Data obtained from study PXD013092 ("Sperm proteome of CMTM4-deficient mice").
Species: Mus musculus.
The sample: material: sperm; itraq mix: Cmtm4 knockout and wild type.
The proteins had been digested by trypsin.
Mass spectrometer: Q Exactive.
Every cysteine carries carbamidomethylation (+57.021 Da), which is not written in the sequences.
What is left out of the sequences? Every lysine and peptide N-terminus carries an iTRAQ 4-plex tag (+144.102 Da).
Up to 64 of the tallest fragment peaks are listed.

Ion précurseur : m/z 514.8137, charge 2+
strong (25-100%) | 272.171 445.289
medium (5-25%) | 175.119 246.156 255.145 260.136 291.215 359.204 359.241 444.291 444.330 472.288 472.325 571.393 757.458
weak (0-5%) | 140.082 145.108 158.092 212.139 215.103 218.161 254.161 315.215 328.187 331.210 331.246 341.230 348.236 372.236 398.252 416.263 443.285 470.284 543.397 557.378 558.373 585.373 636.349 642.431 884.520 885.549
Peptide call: TLLVADPR
Reliability: 0.99
Chemical formula: C43[13C]3H81N12[15N]O13 | Calculated monoisotopic mass: 1027.6148 Da | Precursor error: -1.9 ppm | Protein match: Small ribosomal subunit protein uS9 (Rps16, P14131) | Residues: 118-125 | Protein's organism: Mus musculus | Measured neutral mass: 1027.613 Da
Interpreted peaks: [(145.11, "intact tag"), (158.09, "y1-17"), (175.12, "y1"), (218.16, "a1"), (246.16, "b1"), (254.16, "y2-18"), (255.15, "y2-17"), (272.17, "y2"), (331.25, "a2"), (341.23, "b2-18"), (359.24, "b2"), (444.33, "a3"), (472.33, "b3"), (543.40, "a4"), (571.39, "b4"), (642.43, "b5"), (757.46, "b6")]